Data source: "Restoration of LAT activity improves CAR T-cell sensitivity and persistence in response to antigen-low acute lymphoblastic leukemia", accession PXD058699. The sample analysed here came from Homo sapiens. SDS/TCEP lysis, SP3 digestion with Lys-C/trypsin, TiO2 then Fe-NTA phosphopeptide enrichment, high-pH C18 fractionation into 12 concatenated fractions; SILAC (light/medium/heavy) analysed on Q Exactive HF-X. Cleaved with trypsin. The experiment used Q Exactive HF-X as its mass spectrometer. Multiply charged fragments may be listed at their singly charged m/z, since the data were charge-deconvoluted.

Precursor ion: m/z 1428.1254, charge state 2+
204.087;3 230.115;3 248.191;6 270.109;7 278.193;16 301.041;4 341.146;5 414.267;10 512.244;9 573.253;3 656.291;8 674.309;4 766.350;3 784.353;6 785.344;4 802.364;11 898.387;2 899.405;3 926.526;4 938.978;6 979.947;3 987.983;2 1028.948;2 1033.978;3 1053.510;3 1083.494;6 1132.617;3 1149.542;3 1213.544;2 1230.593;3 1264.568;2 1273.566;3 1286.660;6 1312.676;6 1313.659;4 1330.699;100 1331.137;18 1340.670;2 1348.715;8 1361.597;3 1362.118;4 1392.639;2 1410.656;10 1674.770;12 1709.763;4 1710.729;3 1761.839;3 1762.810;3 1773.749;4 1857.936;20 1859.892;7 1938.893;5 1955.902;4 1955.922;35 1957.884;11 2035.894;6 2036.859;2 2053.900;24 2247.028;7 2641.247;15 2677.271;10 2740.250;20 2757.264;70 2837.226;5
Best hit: VSEEQTQPPSPAGAGMSTAMGR(+6.02)S(+79.97)PS(+79.97)PK(+4.03)
Probability: 0.80
Runners-up: VSEEQTQPPS(+79.97)PAGAGMSTAMGR(+6.02)SPS(+79.97)PK(+4.03) (prob. 0.05)
Protein match: Gamma-interferon-inducible protein 16 (IFI16, Q16666)
Protein's organism: Homo sapiens
Neutral mass: 2854.236 Da
Peaks accounted for for the first candidate:
mz,ion
248.191,y2
512.244,y4
898.387,y7
2053.900,y20
573.253,b5
674.309,b6
802.364,b7
899.405,b8
1083.494,b10
1957.884,b20
414.267,y4-H3PO4
1674.770,y17-H3PO4
1761.839,y18-H3PO4
1955.902,y20-H3PO4
2035.894,y20-H2O
2036.859,y20-NH3
656.291,b6-H2O
784.353,b7-H2O
785.344,b7-NH3